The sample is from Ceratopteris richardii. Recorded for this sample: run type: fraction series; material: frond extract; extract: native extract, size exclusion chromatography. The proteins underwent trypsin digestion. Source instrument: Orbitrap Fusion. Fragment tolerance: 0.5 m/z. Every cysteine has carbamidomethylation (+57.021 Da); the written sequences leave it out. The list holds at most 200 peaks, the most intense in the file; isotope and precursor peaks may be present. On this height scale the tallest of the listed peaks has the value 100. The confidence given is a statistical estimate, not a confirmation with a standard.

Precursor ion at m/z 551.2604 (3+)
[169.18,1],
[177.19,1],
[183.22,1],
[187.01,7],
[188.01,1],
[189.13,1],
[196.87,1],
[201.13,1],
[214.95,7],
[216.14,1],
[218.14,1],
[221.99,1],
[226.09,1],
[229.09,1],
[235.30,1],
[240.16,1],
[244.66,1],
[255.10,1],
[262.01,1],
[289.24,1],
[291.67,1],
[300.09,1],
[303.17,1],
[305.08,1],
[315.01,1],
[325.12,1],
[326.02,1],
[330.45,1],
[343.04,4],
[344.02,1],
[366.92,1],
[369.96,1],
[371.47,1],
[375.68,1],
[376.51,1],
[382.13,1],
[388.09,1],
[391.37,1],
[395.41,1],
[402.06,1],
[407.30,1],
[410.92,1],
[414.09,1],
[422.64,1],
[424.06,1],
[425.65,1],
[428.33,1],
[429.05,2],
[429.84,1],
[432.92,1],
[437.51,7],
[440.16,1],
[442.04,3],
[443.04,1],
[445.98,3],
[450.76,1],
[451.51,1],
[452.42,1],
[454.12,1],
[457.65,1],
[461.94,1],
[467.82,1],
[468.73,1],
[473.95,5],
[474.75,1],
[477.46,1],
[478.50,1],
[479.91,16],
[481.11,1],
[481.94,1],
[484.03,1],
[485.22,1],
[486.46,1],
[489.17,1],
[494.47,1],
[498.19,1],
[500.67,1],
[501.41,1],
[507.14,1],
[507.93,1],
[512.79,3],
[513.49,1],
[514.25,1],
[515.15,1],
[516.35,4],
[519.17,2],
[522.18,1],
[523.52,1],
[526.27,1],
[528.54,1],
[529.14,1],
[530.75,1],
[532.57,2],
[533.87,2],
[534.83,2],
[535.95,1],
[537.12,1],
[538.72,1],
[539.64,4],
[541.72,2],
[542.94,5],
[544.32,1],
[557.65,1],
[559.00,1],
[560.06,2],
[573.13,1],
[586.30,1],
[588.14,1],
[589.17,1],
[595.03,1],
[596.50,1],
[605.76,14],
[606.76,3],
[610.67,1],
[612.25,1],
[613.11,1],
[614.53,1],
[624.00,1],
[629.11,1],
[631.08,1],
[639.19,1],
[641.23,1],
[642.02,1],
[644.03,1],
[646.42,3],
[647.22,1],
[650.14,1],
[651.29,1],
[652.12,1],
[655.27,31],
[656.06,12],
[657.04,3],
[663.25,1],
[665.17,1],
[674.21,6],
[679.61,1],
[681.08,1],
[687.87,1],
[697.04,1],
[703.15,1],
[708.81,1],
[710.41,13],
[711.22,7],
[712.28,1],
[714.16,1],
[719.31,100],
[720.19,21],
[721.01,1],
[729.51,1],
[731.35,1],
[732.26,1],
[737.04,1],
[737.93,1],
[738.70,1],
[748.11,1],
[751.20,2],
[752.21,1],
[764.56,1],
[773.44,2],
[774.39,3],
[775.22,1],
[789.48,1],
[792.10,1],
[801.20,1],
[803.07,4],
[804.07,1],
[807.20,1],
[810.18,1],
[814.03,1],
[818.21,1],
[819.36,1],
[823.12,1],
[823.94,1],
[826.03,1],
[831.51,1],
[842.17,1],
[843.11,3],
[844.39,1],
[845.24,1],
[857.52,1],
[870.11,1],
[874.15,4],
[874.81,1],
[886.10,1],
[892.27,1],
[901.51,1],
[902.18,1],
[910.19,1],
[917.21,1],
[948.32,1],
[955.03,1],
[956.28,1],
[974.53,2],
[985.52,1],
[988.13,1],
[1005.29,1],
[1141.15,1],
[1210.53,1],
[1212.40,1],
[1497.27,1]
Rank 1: DVQVDSEKTDETSAK (0.99)
Elemental formula: C66H110N18O31 | Theoretical neutral mass: 1650.7584 Da | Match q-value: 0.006 | Residues whose order the peaks leave open: D1-V2, D5-E7, T9-T12, S13-K15
Interpreted peaks:
ion	m/z
y7	751.20
y11^2	605.76
y12^2	655.27
y13^2	719.31
y13^3	479.91
b2	214.95
b3	343.04
b4	442.04
b7	773.44
b12^2	674.21
y12-H2O^2	646.42
y13-H2O^2	710.41
a2	187.01
b4 13C	443.04
y7 13C	752.21